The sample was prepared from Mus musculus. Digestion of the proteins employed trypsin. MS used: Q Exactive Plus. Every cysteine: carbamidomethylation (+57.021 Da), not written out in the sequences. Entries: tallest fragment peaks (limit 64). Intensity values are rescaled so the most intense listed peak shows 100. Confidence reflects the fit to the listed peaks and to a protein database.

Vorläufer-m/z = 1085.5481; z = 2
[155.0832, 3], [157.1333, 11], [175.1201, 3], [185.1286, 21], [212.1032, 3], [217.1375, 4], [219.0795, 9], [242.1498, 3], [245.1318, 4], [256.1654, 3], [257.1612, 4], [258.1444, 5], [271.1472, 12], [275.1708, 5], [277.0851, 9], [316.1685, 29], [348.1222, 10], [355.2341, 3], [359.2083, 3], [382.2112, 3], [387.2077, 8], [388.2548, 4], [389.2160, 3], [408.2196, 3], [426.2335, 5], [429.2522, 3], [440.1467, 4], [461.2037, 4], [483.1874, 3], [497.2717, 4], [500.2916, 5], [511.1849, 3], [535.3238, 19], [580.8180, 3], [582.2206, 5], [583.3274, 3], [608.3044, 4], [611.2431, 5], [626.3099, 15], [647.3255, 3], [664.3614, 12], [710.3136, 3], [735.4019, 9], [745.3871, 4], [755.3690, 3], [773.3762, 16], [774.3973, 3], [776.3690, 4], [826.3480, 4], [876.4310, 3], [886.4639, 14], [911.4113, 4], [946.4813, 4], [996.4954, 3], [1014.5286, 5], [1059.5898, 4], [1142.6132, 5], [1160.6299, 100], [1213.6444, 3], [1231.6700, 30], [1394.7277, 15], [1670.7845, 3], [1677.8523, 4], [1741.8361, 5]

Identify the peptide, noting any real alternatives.
  ALMIAM(ox)EYAPGGTLAEFIQK [0.99]

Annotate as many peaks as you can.
y2 +QK	275.1708
y3 +I	388.2548
y4 +F	535.3238
y5 +E	664.3614
y6 +A	735.4019
y11	1160.6299
y11^2	580.8180
y12 +A	1231.6700
y13 +Y	1394.7277
y16 +AM(ox)E	1741.8361
b2 +AL	185.1286
b3 +M	316.1685
b4 +I	429.2522
b5 +A	500.2916
b6 +M(ox)	647.3255
b7 +E	776.3690
y2-H2O	257.1612
y2-NH3	258.1444
y11-H2O	1142.6132
y12-H2O	1213.6444
y16-CH4SO	1677.8523
b6-CH4SO	583.3274
a2	157.1333
int. PGG	212.1032
int. LM-CO	217.1375
int. AM(ox)	219.0795
int. IQ	242.1498
int. LM	245.1318
int. M(ox)E	277.0851
int. AM(ox)E	348.1222
int. FIQ	389.2160
int. PGGTL	426.2335
int. M(ox)EY	440.1467
int. IAM(ox)E	461.2037
int. PGGTLA	497.2717
int. AM(ox)EY	511.1849